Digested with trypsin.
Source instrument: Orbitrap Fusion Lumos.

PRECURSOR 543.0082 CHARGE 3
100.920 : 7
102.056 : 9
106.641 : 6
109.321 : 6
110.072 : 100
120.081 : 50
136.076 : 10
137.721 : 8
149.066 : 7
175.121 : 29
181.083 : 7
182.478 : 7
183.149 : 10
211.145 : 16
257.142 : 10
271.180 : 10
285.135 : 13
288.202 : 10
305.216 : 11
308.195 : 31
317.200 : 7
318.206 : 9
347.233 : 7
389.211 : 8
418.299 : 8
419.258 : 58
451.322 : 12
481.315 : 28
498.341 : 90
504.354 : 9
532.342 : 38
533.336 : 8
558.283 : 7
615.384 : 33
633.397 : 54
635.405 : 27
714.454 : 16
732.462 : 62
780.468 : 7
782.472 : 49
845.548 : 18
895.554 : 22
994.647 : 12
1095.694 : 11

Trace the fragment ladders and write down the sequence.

Charge 3+ and m/z 543.0082 put the neutral mass of the precursor at 1626.003 Da.

y series, read from the C-terminus, starting from water plus a proton (19.018):
y1 175.121: +156.103 = R
y2 288.202: +113.081 = L/I
y4 498.341: +210.139 = possibly L/I + P (order not shown)
y5 635.405: +137.064 = H
y6 782.472: +147.067 = F
y7 895.554: +113.082 = L/I
Mass difference, last y ion to MH+: 731.46 = unidentified residues

Here is the b series, read from the N-terminus and starting from a proton (1.007):
b1 419.258: +418.251 = N with the terminal +304.21
b2 532.342: +113.084 = L/I
b3 633.397: +101.055 = T
b4 732.462: +99.065 = V
b5 845.548: +113.086 = L/I

Putting the steps together: (+304.21)-NLTVLFH[210.139 Da]LR. This is not a full sequence. Leu and Ile weigh the same, so both are written L.

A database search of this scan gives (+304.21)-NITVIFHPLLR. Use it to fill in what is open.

210.139: PL, 210.137 by calculation
Whole peptide: calculated 1625.994 Da, measured 1626.003.

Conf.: 99%
Ions assigned:
Imm-H: 110.072
y4: 498.341
b4: 732.462
b1: 419.258
b3: 633.397
Imm-F: 120.081
y6: 782.472
b2: 532.342
b3-H2O: 615.384
y1: 175.121
y4-NH3: 481.315
y5: 635.405
y7: 895.554
b5: 845.548
internal-PL: 211.145
b4-H2O: 714.454
internal-FH: 285.135
whole tag: 305.216
y9: 1095.694
y2: 288.202
y2-NH3: 271.180
internal-FH-CO: 257.142
internal-PL-CO: 183.149
a2: 504.354
y5(2+): 318.206